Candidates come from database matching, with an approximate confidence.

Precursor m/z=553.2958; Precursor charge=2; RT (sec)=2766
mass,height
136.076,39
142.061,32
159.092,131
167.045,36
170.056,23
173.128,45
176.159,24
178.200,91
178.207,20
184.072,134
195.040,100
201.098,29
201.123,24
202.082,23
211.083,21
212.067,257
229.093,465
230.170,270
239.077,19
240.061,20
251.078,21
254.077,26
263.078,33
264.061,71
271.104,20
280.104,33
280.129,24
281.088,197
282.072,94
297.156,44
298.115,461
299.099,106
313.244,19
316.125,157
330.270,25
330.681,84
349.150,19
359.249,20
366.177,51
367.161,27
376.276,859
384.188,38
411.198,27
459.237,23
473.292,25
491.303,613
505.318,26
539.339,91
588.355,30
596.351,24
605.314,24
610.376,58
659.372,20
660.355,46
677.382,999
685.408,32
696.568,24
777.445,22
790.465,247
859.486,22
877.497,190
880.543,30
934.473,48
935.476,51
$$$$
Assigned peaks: {"376.276": "y1 +K[TMT6plex]", "491.303": "y2 +D", "677.382": "y3 +W", "790.465": "y4 +L", "877.497": "y5 +S", "229.093": "b2 +NN", "316.125": "b3 +S", "359.249": "y1-NH3", "473.292": "y2-H2O", "659.372": "y3-H2O", "660.355": "y3-NH3", "859.486": "y5-H2O", "211.083": "b2-H2O", "212.067": "b2-NH3", "298.115": "b3-H2O", "299.099": "b3-NH3", "411.198": "b4-H2O", "201.098": "a2", "173.128": "internal SL-CO", "184.072": "internal NS-H2O", "201.123": "internal SL", "202.082": "internal NS", "159.092": "immonium W", "230.170": "whole tag"}
Proposed peptide: NNSLWDK[TMT6plex]
ID confidence: 99%
PTMs: a TMT 6/10/11-plex tag on K7
Precursor error: +0.3 ppm
Matched intensity: 75%
Source protein: Long-chain-fatty-acid--CoA ligase 1 (Acsl1, P41216)
Taxon: Mus musculus
Neutral mass: 1104.577 Da

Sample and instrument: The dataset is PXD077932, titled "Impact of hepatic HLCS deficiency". The sample material stems from Mus musculus. Liver lysed in 8 M urea/TEAB, digested with LysC and trypsin, TMT 10-plex labelled, basic pH reverse-phase fractionation into 24 fractions, each run 2 h on Easy nLC 1200 with Orbitrap Fusion Lumos, HCD MS2. Sample conditions: run type: fraction series; material: liver; genotype: Hlcs floxed; time: 24 h fasted; tmt mix: eGFP-injected control and iCre-injected Hlcs liver knockout; fraction: 15. Digestion enzyme: trypsin. Fragment spectra were generated by HCD and measured on Orbitrap Fusion Lumos.